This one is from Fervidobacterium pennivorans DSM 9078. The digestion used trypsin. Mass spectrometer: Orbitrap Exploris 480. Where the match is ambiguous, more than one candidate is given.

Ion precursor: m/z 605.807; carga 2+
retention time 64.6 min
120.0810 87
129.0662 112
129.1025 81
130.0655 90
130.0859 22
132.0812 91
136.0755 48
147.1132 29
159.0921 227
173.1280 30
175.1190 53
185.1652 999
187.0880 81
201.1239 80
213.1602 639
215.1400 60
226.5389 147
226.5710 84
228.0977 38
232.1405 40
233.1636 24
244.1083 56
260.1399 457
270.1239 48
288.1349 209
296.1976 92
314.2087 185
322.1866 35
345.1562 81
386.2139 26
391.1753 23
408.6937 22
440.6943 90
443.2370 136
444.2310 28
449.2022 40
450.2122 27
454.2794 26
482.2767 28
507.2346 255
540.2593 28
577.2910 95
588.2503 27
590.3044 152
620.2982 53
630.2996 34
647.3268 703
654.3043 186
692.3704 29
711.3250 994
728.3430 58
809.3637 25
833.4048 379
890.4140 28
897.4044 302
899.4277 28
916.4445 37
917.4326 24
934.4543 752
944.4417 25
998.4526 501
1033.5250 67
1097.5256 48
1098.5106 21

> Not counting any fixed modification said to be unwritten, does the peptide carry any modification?
Yes: oxidation on M9.

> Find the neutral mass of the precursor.
Using (m/z − 1.00728) × 2, the mass is 1209.599 Da.

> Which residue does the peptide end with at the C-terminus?
R = arginine.

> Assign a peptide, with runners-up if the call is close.
  IVTWGFGAM(+15.99)GR, 99%

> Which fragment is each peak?
- 185.17: a2
- 711.33: y7
- 934.45: y9-64
- 647.33: y7-64
- 213.16: b2
- 998.45: y9
- 260.14: internal TW-28
- 833.40: y8-64
- 897.40: y8
- 507.23: y5
- 159.09: immonium W
- 288.13: internal TW
- 654.30: y6
- 314.21: b3
- 590.30: y6-64
- 443.24: y5-64
- 129.07: internal GA
- 296.20: b3-18
- 440.69: y8-17^2
- 120.08: immonium F
- 345.16: internal TWG
- 201.12: internal VT
- 1033.53: y10-64
- 244.11: internal WG
- 175.12: y1
- 1097.53: y10
- 270.12: internal TW-18
- 449.20: y8^2
- 232.14: y2
- 173.13: internal VT-28
- 540.26: y10-18^2
- 482.28: b4-18
- 450.21: y4
- 386.21: y4-64
- 391.18: internal WGF

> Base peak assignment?
Peak at m/z 185.1652, assigned a2: the first 2 residues (IV), charge 1+, minus CO.

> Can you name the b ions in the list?
b2 and b3.

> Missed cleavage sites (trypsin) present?
Count: 0.